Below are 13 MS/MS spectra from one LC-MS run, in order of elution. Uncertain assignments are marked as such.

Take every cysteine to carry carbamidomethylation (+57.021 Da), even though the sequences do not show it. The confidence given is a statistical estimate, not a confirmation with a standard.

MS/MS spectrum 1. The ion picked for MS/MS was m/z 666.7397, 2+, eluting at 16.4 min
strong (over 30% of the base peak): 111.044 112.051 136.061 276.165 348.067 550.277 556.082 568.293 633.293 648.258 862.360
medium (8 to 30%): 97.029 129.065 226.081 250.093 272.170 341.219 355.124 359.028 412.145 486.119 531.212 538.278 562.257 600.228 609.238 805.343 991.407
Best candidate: S[Phospho]SSEGGDAGNDTR (confidence 55%); else SS[Phospho]SEGGDAGNDTR (confidence 30%); else SSS[Phospho]EGGDAGNDTR (confidence 15%)
Same sequence; the site is what is uncertain.
Fragment matches (first sequence): 276.165 = y2, 531.212 = y11-NH3++, 562.257 = y5, 633.293 = y6, 805.343 = y8, 862.360 = y9, 991.407 = y10

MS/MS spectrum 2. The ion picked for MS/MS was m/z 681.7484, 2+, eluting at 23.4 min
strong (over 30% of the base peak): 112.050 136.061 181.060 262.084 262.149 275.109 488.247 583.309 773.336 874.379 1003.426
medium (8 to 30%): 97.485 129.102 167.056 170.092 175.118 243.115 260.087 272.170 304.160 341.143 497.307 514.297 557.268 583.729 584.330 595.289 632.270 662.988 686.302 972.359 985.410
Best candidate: NM[Oxidation]ETSES[Phospho]PESR (confidence 98%)
Modifications: oxidation on M2 and phosphorylation on S7; Molecular formula: C48H80N15O27PS; Cleavages seen: 5 of 10
Fragment matches: 175.118 = y1, 262.084 = b2, 262.149 = y2, 488.247 = y4, 557.268 = y5-H3PO4, 686.302 = y6-H3PO4, 773.336 = y7-H3PO4, 874.379 = y8-H3PO4, 972.359 = y8, 1003.426 = y9-H3PO4

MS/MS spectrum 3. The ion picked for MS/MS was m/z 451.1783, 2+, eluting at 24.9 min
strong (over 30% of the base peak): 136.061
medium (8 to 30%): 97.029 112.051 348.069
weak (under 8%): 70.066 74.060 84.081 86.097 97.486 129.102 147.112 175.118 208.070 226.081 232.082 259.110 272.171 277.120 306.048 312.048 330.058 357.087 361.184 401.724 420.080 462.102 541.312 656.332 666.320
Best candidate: M[Oxidation]DTVS[Phospho]PR (confidence 70%); else M[Oxidation]DT[Phospho]VSPR (confidence 20%)
Same sequence; the site is what is uncertain.
Taxon: Macaca mulatta
Fragment matches (first sequence): 70.066 = imm(P), 74.060 = imm(T), 175.118 = y1, 272.171 = y2, 541.312 = y5-H3PO4, 656.332 = y6-H3PO4

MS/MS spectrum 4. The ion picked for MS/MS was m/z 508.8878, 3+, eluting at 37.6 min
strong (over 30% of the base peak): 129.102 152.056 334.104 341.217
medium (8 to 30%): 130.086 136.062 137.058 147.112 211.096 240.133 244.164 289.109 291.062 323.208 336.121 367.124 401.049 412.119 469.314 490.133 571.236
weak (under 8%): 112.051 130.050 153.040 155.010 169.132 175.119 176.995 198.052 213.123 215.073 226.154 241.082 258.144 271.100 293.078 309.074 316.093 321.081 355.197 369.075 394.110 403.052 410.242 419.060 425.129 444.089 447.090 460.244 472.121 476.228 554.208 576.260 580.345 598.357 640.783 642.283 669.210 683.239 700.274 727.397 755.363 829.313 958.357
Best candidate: KEES[Phospho]DEEEKPPK (confidence 99%)
Modifications: phosphorylation on S4; Molecular formula: C60H98N15O29P; Cleavages seen: 8 of 11; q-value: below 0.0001
Fragment matches: 129.102 = y1-H2O, 130.086 = y1-NH3, 147.112 = y1, 226.154 = y2-H2O, 240.133 = b2-H2O, 244.164 = y2, 258.144 = b2, 323.208 = y3-H2O, 341.217 = y3, 355.197 = y6-H2O++, 469.314 = y4, 476.228 = prec-H3PO4+++, 571.236 = b5-H3PO4, 580.345 = y5-H2O, 598.357 = y5, 640.783 = b11-H3PO4++, 669.210 = b5, 700.274 = b6-H3PO4, 727.397 = y6, 829.313 = b7-H3PO4, 958.357 = b8-H3PO4

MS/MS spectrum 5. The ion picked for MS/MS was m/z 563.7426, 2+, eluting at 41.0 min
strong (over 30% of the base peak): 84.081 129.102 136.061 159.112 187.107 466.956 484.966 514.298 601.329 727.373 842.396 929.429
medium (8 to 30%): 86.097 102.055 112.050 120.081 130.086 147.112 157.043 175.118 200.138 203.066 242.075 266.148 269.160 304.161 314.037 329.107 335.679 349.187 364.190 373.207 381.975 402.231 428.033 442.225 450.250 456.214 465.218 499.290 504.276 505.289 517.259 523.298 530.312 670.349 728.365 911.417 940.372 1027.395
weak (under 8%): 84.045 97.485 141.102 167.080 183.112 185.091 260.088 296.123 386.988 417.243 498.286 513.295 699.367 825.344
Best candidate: SPSSS[Phospho]SLPER (confidence 50%); else SPS[Phospho]SSSLPER (confidence 15%); else S[Phospho]PSSSSLPER (confidence 10%); else SPSS[Phospho]SSLPER (confidence 5%)
Same sequence; the site is what is uncertain.
Fragment matches (first sequence): 84.045 = imm(E-H2O), 86.097 = imm(L/I), 102.055 = imm(E), 167.080 = b2-H2O, 175.118 = y1, 185.091 = b2, 304.161 = y2, 335.679 = y6-H3PO4++, 514.298 = y4, 601.329 = y5, 670.349 = y6-H3PO4

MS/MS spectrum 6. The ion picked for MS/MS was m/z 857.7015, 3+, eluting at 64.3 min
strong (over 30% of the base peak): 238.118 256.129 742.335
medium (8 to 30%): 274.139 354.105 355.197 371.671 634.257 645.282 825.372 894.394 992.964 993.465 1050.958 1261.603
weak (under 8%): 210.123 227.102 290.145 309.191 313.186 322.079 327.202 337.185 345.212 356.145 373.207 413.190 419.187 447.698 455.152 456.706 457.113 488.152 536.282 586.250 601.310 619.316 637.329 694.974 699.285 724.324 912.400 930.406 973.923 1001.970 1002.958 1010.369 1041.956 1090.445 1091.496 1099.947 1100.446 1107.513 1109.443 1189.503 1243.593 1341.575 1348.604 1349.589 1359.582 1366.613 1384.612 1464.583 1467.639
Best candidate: ATTVPGSPS[Phospho]KTPEEVST[Phospho]PPEEDR (confidence 45%); else ATTVPGS[Phospho]PSKTPEEVST[Phospho]PPEEDR (confidence 30%); else ATTVPGSPSKT[Phospho]PEEVST[Phospho]PPEEDR (confidence 20%)
Same sequence; the site is what is uncertain.
Fragment matches (first sequence): 227.102 = int PE, 256.129 = b3-H2O, 274.139 = b3, 290.145 = y2, 309.191 = int KTP-H2O, 327.202 = int KTP, 345.212 = a4, 355.197 = b4-H2O, 356.145 = int PEE, 371.671 = y6++, 373.207 = b4, 413.190 = y7-H3PO4++, 419.187 = y3, 456.706 = y8-H3PO4++, 634.257 = int PGSPS[Phospho]K, 645.282 = y5, 724.324 = y6-H2O, 742.335 = y6, 825.372 = y7-H3PO4, 912.400 = y8-H3PO4, 930.406 = y16-H3PO4++, 973.923 = y17-H3PO4++, 1050.958 = y19-H3PO4++, 1099.947 = y19++, 1100.446 = y19++ iso1, 1107.513 = b11, 1109.443 = y9, 1366.613 = y12-H3PO4, 1464.583 = y12

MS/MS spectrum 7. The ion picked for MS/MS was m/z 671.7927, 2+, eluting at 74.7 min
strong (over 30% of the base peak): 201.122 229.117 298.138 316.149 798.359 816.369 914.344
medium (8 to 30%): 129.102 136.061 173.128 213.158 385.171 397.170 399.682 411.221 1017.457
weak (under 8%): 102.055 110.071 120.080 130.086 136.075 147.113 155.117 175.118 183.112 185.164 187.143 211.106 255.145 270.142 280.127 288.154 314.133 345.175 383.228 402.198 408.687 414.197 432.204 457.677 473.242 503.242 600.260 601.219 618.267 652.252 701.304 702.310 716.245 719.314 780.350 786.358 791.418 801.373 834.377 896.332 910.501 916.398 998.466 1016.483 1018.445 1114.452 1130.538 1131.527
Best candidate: DLSIPTDASS[Phospho]EK (confidence 50%); else DLSIPTDAS[Phospho]SEK (confidence 50%)
Same sequence; the site is what is uncertain.
Fragment matches (first sequence): 102.055 = imm(E), 129.102 = y1-H2O, 130.086 = y1-NH3, 147.113 = y1, 201.122 = a2, 211.106 = b2-H2O, 229.117 = b2, 288.154 = a3, 298.138 = b3-H2O, 314.133 = int PTD, 316.149 = b3, 345.175 = y3-H3PO4, 385.171 = int PTDA, 408.687 = y8-H3PO4++, 411.221 = b4-H2O, 432.204 = y4-H3PO4, 457.677 = y8++, 503.242 = y5-H3PO4, 601.219 = y5, 618.267 = y6-H3PO4, 716.245 = y6, 719.314 = y7-H3PO4, 816.369 = y8-H3PO4, 896.332 = y8-H2O, 914.344 = y8, 1016.483 = y10-H3PO4, 1114.452 = y10

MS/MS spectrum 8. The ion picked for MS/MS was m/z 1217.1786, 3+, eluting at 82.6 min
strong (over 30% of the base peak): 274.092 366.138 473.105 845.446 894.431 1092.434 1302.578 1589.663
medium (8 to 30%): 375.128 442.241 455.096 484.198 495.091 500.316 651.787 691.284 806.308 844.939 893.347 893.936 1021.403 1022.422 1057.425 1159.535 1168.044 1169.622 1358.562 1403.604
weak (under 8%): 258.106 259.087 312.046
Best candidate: TSSSSSDSSTNLHSPNPSDDGADTPLAQSDEEEER (confidence 60%)
Fragment matches: 258.106 = b3-H2O, 651.787 = y11++, 691.284 = y5, 806.308 = y6, 893.347 = y7, 1021.403 = y8, 1022.422 = y19-NH3++, 1057.425 = b22-H2O++, 1092.434 = y9, 1302.578 = y11, 1403.604 = y12, 1589.663 = b16

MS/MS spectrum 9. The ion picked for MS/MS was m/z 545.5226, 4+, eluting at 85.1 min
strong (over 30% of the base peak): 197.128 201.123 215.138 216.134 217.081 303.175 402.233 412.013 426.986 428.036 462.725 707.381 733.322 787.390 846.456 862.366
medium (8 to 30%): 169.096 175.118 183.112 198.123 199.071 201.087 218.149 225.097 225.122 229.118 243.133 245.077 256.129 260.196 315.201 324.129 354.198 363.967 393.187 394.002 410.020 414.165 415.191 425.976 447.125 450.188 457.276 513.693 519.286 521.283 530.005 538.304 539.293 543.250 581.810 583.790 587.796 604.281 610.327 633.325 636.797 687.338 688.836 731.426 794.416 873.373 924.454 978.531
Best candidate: SKSQQQLHS[Phospho]PALSPAHSPAK (confidence 65%); else SKS[Phospho]QQQLHSPALSPAHSPAK (confidence 25%); else S[Phospho]KSQQQLHSPALSPAHSPAK (confidence 10%)
Same sequence; the site is what is uncertain.
Fragment matches (first sequence): 198.123 = b2-H2O, 201.123 = y2-NH3, 216.134 = b2, 218.149 = y2, 256.129 = int SPA, 303.175 = y9+++, 315.201 = y3, 354.198 = y7++, 393.187 = int SPAH, 402.233 = y4, 521.283 = y5-H2O, 538.304 = y11++, 539.293 = y5, 587.796 = b11-H3PO4++, 610.327 = y6, 636.797 = b11++, 687.338 = b6, 707.381 = y7, 794.416 = y8, 978.531 = y10

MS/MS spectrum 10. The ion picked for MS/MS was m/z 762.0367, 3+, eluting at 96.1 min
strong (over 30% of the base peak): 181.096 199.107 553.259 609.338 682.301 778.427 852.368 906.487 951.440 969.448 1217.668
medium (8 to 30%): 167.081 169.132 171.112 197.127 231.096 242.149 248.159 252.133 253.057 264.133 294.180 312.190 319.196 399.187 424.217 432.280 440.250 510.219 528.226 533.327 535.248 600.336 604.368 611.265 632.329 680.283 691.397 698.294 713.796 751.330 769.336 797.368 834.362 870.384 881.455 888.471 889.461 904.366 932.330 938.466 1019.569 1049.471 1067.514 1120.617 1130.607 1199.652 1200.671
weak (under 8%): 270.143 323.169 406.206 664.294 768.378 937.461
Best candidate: AT[Phospho]PATEESTVPTIQSSATLATK (confidence 70%); else ATPAT[Phospho]EESTVPTIQSSATLATK (confidence 15%); else ATPATEES[Phospho]TVPTIQSSATLATK (confidence 10%)
Same sequence; the site is what is uncertain.
Taxon: Macaca mulatta
Fragment matches (first sequence): 169.132 = int VP-CO, 171.112 = int PT-CO, 181.096 = int PT-H2O, 197.127 = int VP, 199.107 = int PT, 231.096 = int TE, 242.149 = int IQ, 248.159 = y2, 252.133 = b3-H3PO4, 253.057 = b2, 270.143 = int PAT, 294.180 = int PTI-H2O, 312.190 = int PTI, 319.196 = y3, 323.169 = b4-H3PO4, 399.187 = int PATE, 424.217 = b5-H3PO4, 432.280 = y4, 440.250 = int PTIQ, 528.226 = int PATEE, 533.327 = y5, 553.259 = b6-H3PO4, 600.336 = y12-H2O++, 604.368 = y6, 609.338 = y12++, 682.301 = b7-H3PO4, 691.397 = y7, 769.336 = b8-H3PO4, 778.427 = y8, 870.384 = b9-H3PO4, 888.471 = y9-H2O, 889.461 = y9-NH3, 906.487 = y9, 969.448 = b10-H3PO4, 1019.569 = y10, 1120.617 = y11, 1199.652 = y12-H2O, 1217.668 = y12

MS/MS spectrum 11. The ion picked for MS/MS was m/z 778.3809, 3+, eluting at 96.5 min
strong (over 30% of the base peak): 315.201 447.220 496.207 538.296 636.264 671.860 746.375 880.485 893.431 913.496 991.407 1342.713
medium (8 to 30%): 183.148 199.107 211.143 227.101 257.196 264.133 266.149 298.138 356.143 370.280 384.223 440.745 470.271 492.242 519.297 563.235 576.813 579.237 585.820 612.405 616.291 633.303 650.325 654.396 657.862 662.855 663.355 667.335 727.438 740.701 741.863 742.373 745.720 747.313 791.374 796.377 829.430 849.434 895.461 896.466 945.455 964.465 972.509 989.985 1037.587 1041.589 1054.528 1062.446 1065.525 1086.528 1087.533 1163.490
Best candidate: ASPPAPEPSS[Phospho]PNAAVPEAIPTPR (confidence 35%); else AS[Phospho]PPAPEPSSPNAAVPEAIPTPR (confidence 15%); else ASPPAPEPS[Phospho]SPNAAVPEAIPTPR (confidence 10%)
Same sequence; the site is what is uncertain.
Fragment matches (first sequence): 440.745 = y8++, 470.271 = y4, 650.325 = b7, 654.396 = y6, 657.862 = y13-H2O++, 741.863 = y14-NH3++, 745.720 = prec-H3PO4+++, 880.485 = y8

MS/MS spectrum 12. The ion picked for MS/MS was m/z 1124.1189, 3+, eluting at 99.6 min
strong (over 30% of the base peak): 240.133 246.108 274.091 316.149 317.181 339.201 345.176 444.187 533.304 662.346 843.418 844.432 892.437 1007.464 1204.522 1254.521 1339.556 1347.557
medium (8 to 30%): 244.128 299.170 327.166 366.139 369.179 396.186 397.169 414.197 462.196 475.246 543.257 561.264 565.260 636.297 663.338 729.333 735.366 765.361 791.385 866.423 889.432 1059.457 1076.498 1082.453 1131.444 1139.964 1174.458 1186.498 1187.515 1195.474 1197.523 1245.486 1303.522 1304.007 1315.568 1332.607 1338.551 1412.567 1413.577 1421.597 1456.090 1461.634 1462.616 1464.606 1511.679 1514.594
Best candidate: STGVSFWTQDSDENEQEQQS[Phospho]DTEEGSNKK (confidence 98%)
Modifications: phosphorylation on S20; Molecular formula: C133H201N38O63P; Cleavages seen: 10 of 28; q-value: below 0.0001; Taxon: Macaca mulatta
Fragment matches: 244.128 = int GVS, 246.108 = b3, 317.181 = a4, 327.166 = b4-H2O, 345.176 = b4, 414.197 = b5-H2O, 533.304 = y5, 561.264 = b6-H2O, 662.346 = y6, 765.361 = b7, 791.385 = y7, 892.437 = y8, 1007.464 = y9, 1076.498 = y10-H3PO4, 1082.453 = y19-H3PO4++, 1131.444 = y19++, 1139.964 = y20-H3PO4++, 1174.458 = y10, 1254.521 = y22-H3PO4++, 1303.522 = y22++, 1332.607 = y12-H3PO4, 1347.557 = y23-H3PO4++, 1412.567 = y12-H2O, 1413.577 = y12-H2O iso1, 1461.634 = y13-H3PO4, 1464.606 = y25-H3PO4++

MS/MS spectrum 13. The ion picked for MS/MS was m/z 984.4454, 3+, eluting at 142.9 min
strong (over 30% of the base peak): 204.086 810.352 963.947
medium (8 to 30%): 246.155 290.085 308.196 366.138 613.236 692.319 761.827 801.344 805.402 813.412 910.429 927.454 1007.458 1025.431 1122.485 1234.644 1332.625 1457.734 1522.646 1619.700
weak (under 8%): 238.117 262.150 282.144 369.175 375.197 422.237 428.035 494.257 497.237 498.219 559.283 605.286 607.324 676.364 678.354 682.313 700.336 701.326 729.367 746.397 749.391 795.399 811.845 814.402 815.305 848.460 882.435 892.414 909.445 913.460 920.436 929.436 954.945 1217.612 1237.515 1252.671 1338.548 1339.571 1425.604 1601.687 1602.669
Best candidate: GELS[Phospho]PSFLNPPLPPSTDDSDLSTEEAR (confidence 80%); else GELSPS[Phospho]FLNPPLPPSTDDSDLSTEEAR (confidence 20%)
Same sequence; the site is what is uncertain.
Fragment matches (first sequence): 246.155 = y2, 282.144 = b3-H2O, 308.196 = int PPL, 369.175 = b4-H3PO4, 375.197 = y3, 422.237 = int LNPP, 498.219 = int PPSTD, 559.283 = int PSFLN, 605.286 = y5, 692.319 = y6, 761.827 = y14++, 801.344 = y15-H2O++, 805.402 = y7, 810.352 = y15++, 813.412 = b8-H3PO4, 920.436 = y8, 927.454 = b9-H3PO4, 954.945 = y18-H2O++, 963.947 = y18++, 1007.458 = y9, 1025.431 = b9, 1122.485 = b10, 1234.644 = b12-H3PO4, 1237.515 = y11, 1332.625 = b12, 1425.604 = y13, 1522.646 = y14, 1601.687 = y15-H2O, 1602.669 = y15-NH3, 1619.700 = y15

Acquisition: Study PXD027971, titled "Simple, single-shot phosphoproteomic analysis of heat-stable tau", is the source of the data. The study covers Macaca mulatta and Rattus norvegicus. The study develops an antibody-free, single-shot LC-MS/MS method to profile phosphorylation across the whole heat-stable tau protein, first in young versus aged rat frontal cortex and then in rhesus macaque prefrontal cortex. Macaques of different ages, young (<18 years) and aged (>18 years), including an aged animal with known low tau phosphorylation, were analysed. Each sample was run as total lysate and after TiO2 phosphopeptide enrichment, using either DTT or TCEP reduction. Conditions of this sample: material: dorsolateral prefrontal cortex; time: 15.5 years of age; age group: young; extract: heat-stable fraction, TiO2 phosphopeptide enrichment. For digestion, trypsin was used. Acquisition was done on Q Exactive.